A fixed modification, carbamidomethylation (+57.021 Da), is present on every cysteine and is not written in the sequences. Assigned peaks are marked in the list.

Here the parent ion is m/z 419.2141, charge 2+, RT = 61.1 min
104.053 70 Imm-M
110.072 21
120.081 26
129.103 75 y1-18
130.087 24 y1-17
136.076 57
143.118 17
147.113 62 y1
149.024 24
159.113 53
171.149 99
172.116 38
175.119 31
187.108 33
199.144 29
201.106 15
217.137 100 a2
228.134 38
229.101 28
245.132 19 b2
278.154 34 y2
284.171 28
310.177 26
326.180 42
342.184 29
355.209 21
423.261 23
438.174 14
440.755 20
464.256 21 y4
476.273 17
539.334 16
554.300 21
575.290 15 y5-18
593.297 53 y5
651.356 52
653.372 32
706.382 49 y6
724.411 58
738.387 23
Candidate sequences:
- MLESVMK	very high
PTMs: none; Elemental formula: C35H64N8O11S2; Explained intensity: 36%; Cleavages seen: 5 of 6; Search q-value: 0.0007; Protein match: 3-hydroxy-3-methylglutaryl-CoA lyase, cytoplasmic (HMGCLL1, Q8TB92); Protein positions: 262-268; Order taken from the database: S4-V5

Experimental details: Organism(s): Homo sapiens. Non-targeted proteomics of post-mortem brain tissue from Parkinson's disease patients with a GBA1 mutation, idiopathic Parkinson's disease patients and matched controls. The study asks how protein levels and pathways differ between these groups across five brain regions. Sample details: material: brain tissue; clinical group: idiopathic Parkinson's disease. The digesting enzyme was trypsin. The instrument was Q Exactive HF, and the fragmentation method was HCD.